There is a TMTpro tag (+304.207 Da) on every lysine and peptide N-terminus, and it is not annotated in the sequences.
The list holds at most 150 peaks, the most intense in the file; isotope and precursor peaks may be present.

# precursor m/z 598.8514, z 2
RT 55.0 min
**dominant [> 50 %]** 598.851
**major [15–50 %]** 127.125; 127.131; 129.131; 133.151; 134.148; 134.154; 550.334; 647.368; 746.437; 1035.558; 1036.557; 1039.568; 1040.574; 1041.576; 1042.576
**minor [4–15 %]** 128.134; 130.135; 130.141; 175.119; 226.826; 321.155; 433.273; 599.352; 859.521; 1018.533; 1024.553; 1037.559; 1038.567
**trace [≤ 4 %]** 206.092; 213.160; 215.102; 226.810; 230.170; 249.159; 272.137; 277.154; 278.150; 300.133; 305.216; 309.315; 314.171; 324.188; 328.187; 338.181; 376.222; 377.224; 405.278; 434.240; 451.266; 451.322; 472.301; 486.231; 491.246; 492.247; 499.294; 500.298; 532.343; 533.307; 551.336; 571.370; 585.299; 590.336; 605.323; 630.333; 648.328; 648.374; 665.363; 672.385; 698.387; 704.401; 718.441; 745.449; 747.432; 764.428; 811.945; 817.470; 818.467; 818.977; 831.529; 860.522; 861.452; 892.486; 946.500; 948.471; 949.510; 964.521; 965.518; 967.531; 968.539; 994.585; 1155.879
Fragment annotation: 598.85 (p^2) | 550.33 (y4) | 647.37 (b3) | 134.15 (reporter) | 134.15 (reporter) | 133.15 (reporter) | 746.44 (b4) | 127.13 (reporter) | 127.13 (reporter) | 129.13 (reporter) | 599.35 (p^2 M+1) | 130.14 (reporter) | 128.13 (reporter) | 175.12 (y1) | 859.52 (b5) | 130.14 (reporter) | 321.16 (y2-17) | 433.27 (b1) | 551.34 (y4 M+1) | 451.27 (y3) | 338.18 (y2) | 764.43 (y6) | 665.36 (y5) | 532.34 (b2) | 434.24 (y3-17) | 718.44 (a4) | 305.22 (tag ion) | 249.16 (int(LY-28)) | 860.52 (b5 M+1) | 405.28 (a1) | 314.17 (int(VDV)) | 648.37 (b3 M+1) | 831.53 (a5) | 277.15 (int(LY)) | 376.22 (int(VLY)) | 215.10 (int(VD)) | 590.34 (p-17^2) | 533.31 (y4-17) | 328.19 (int(DVL)) | 213.16 (int(VL))
Suggested sequence: QVDVLYR (prob. 0.99)
Mods: only the fixed ones; Molecular formula: C48[13C]7H90N12[15N]2O15; Calculated mass: 1195.6886 Da; Error: -0.3 ppm; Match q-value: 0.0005; Observed mass: 1195.688 Da

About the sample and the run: The peptides result from digestion with trypsin. Mass spectrometer: Orbitrap Fusion Lumos.